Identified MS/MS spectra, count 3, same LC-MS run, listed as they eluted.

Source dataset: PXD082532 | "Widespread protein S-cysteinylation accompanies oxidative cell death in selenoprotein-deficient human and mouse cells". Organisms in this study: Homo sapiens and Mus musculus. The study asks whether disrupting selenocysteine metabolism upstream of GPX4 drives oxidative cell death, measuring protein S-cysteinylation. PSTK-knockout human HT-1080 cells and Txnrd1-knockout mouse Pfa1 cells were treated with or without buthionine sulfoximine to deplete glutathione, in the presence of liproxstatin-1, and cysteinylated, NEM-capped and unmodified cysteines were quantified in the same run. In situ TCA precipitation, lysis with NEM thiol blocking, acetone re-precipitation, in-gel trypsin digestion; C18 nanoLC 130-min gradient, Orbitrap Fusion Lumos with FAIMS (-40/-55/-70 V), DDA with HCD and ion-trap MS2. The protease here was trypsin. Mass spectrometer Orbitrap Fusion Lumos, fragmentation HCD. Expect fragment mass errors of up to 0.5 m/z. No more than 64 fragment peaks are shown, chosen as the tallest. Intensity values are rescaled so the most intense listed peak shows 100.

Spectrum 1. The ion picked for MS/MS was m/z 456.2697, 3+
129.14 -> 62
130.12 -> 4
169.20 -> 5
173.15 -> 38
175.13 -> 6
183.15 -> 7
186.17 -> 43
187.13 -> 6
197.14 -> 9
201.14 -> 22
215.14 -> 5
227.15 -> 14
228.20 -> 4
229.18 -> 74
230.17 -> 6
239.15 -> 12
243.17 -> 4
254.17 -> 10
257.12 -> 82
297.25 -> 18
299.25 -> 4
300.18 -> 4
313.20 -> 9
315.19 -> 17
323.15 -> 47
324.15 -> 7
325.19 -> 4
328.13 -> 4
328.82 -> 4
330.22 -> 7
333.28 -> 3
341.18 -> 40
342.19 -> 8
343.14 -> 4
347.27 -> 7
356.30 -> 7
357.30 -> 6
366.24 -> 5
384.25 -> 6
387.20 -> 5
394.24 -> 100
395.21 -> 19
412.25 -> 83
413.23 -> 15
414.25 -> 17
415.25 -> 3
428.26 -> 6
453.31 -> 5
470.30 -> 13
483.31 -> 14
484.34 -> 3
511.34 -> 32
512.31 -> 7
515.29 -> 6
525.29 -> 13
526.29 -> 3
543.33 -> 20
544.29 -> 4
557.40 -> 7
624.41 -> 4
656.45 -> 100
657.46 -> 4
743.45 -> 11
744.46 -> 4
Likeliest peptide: [+26.0157]-LGGSAVISLEGKPL
Chance of being right: 90%
Alternatives: n/a
Calculated mass: 1365.7868 Da; Matched intensity: 58%
Assigned peaks: a2 (169.20) | b2 (197.14) | y2 (229.18) | b3 (254.17) | b4-H2O (323.15) | b4 (341.18) | b8++ (356.30) | b5-H2O (394.24) | b5-H2O isotope (395.21) | b5 (412.25) | b5 isotope (413.23) | y4 (414.25) | y4 isotope (415.25) | a6 (483.31) | b6 (511.34) | b6 isotope (512.31) | y5-H2O (525.29) | y5 (543.33) | y5 isotope (544.29) | y11++ (557.40) | b7 (624.41) | y6 (656.45) | y6 isotope (657.46) | y7 (743.45) | y7 isotope (744.46)

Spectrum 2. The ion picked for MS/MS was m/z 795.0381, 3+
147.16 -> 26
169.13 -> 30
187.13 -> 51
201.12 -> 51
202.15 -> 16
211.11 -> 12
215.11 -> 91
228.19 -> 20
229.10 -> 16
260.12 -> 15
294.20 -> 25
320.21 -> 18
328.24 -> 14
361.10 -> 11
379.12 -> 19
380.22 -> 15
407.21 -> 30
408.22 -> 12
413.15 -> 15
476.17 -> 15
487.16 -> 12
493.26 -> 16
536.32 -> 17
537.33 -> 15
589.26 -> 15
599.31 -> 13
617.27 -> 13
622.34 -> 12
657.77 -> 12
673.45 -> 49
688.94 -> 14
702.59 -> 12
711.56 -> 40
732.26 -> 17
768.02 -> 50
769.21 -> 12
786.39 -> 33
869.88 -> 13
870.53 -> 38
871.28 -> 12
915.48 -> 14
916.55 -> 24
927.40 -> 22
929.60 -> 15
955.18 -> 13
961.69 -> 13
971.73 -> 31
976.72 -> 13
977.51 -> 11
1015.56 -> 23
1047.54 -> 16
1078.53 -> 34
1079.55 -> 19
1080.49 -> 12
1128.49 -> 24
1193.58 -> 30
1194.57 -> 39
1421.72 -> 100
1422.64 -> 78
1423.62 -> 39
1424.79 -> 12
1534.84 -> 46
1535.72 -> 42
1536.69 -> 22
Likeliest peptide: VDLNSN[+0.9840]GFIC[+125.0477]DYELHELFK at M+1
Chance of being right: 85%
Alternatives: n/a
Calculated mass: 2381.0886 Da; Matched intensity: 52%
Assigned peaks: y1 (147.16) | a2 (187.13) | b2 (215.11) | y2 (294.20) | b3 (328.24) | y3 (407.21) | y3 isotope (408.22) | y4 (536.32) | y5 (673.45) | y10++ (711.56) | y11++ (768.02) | y6 (786.39) | y13++ (869.88) | y7 (915.48) | y14++ (927.40) | y8 (1078.53) | y8 isotope (1079.55) | y9 (1193.58) | y10 (1421.72) | y10 isotope (1422.64) | y11 (1534.84) | y11 isotope (1535.72)

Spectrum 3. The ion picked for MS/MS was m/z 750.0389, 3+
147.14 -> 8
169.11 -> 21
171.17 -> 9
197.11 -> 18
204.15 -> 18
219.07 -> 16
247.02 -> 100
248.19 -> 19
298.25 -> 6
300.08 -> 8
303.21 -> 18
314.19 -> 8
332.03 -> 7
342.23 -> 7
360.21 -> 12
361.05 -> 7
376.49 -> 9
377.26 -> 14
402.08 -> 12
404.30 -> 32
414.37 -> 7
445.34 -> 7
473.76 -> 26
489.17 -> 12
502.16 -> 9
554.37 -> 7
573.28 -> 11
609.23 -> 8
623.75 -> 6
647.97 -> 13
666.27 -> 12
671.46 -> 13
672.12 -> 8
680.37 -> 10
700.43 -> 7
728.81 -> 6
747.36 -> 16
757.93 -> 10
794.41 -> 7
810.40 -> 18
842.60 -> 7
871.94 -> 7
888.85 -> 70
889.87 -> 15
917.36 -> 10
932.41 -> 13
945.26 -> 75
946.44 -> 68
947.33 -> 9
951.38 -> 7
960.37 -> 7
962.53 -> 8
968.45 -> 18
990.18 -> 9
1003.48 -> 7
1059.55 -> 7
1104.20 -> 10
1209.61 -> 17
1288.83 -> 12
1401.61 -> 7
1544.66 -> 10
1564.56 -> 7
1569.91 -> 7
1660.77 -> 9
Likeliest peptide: [+26.0157]-YGIIC[+125.0477]MEDLIHEIYTVGK
Chance of being right: 85%
Alternatives: n/a
Calculated mass: 2247.0956 Da; Matched intensity: 41%; Species: Homo sapiens
Assigned peaks: y1 (147.14) | y2 (204.15) | a2 (219.07) | b2 (247.02) | y3 (303.21) | b3-H2O (342.23) | b3 (360.21) | y4 (404.30) | a4 (445.34) | y8++ (473.76) | y6 (680.37) | y14++ (888.85) | y15++ (945.26) | y9 (1059.55)